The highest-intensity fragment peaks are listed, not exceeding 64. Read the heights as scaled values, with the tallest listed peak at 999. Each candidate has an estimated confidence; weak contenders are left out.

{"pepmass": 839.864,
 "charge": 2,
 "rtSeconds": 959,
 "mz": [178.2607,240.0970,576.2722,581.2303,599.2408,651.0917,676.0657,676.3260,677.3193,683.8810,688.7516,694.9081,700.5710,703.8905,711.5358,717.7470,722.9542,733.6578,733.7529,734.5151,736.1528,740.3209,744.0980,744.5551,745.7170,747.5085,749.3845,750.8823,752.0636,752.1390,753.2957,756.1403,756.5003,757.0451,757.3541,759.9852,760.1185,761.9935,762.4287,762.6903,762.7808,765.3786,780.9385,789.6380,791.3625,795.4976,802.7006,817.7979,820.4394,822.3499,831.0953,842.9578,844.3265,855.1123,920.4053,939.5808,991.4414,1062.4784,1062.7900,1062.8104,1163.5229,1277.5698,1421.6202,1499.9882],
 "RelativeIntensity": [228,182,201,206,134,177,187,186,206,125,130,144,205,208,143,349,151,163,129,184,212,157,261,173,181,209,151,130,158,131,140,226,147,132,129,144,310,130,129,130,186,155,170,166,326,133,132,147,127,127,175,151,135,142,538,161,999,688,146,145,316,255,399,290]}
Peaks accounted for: y5 (576.2722); y6 +T (677.3193); y7 +N (791.3625); y8 +E (920.4053); y9 +A (991.4414); y10 +A (1062.4784); y11 +T (1163.5229); y12 +N (1277.5698); y14 +GS (1421.6202); b2-18 (240.0970); b6-18 (599.2408)
Candidate peptides: {"EQGSNTAAENTGTNER": 0.99}
Modifications: none | Chemical formula: C63H103N23O31 | Intensity explained: 32% | Bonds covered: 9 of 15 | Stretches of unproven order: E1-Q2, G3-S4, G12-R16

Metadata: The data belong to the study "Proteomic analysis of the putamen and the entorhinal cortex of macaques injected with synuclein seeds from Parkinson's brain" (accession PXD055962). Putamen and entorhinal cortex patches lysed in RIPA; 5 µg protein short SDS-PAGE, in-gel trypsin digestion, peptide extraction; label-free LC-MS/MS on Orbitrap Fusion Lumos. Sample conditions: organism: Papio (baboon). The digestion used trypsin. Instrument used: Orbitrap Fusion Lumos. Fragmentation used: HCD.